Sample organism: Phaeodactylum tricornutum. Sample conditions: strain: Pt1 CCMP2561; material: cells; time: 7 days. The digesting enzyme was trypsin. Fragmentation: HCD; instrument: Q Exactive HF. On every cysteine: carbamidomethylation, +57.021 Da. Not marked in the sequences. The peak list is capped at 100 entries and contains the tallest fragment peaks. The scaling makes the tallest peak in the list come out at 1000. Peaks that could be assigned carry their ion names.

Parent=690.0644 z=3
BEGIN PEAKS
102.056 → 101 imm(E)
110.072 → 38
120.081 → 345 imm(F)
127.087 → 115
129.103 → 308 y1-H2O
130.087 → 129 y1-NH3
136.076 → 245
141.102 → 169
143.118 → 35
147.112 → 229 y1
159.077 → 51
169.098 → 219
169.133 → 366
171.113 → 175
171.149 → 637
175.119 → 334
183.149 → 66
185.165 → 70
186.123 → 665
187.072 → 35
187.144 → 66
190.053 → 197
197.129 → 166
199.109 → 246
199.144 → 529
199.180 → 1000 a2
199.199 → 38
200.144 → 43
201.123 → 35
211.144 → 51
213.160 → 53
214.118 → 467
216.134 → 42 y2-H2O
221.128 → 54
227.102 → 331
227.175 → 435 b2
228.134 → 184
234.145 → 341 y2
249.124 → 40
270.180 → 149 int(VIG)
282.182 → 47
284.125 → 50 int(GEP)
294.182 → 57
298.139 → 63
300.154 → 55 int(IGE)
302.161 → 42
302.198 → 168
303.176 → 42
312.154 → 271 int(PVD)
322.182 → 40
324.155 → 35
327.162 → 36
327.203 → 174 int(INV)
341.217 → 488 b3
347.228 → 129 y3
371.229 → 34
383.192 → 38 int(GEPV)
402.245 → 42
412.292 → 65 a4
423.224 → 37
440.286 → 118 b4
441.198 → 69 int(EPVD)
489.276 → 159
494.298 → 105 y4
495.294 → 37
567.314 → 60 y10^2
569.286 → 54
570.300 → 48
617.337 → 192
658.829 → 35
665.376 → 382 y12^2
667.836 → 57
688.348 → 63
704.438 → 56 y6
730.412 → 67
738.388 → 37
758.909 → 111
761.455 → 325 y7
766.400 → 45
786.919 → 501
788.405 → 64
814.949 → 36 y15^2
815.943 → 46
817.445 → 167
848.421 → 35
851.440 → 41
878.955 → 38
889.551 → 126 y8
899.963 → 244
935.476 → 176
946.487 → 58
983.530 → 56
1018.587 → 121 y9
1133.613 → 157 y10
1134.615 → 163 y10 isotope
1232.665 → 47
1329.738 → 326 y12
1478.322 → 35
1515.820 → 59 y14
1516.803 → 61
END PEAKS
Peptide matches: {"IINVIGEPVDEKGPIFLSK": "99%"}
Formula: C96H158N22O28 | Calculated monoisotopic mass: 2067.1616 Da | Matched intensity: 42% | Bonds covered: 14 of 18 | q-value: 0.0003 | Source protein: ATP synthase subunit beta (atpB, B7FS46) | Residues the ladder does not order: G6-E7, P8-V9, P14-I15